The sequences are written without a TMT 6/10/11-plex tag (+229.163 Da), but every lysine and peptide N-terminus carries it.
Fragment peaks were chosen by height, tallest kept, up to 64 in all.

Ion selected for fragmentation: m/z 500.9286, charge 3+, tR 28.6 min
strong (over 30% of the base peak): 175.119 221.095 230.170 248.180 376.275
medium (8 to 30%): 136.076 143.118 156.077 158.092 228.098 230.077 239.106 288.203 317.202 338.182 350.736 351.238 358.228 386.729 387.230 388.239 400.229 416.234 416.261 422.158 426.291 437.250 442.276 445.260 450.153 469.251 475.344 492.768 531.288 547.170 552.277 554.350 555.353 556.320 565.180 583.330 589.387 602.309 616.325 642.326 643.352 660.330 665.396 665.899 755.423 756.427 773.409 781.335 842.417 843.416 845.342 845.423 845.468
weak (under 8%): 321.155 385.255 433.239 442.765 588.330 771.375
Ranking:
#1 TGGGNNQSNGPLR (very strong, 99%)
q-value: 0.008; Neutral mass: 1499.764 Da
What each peak is: 175.12: y1 +R | 288.20: y2 +L | 385.26: y3 +P | 442.28: y4 +G | 556.32: y5 +N | 643.35: y6 +S | 388.24: b2 +TG | 445.26: b3 +G | 616.33: b5 +GN | 158.09: y1-NH3 | 588.33: a5 | 230.17: whole tag

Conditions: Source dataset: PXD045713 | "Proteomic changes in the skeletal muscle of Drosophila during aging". Organism(s): Drosophila melanogaster. Conditions of this sample: run type: fraction series; strain: w1118; material: thorax (skeletal muscle), male; mixed conditions: age 1 week and 8 weeks; fraction: 8. The peptides result from digestion with trypsin. Precursors were fragmented using HCD; instrument: Orbitrap Fusion.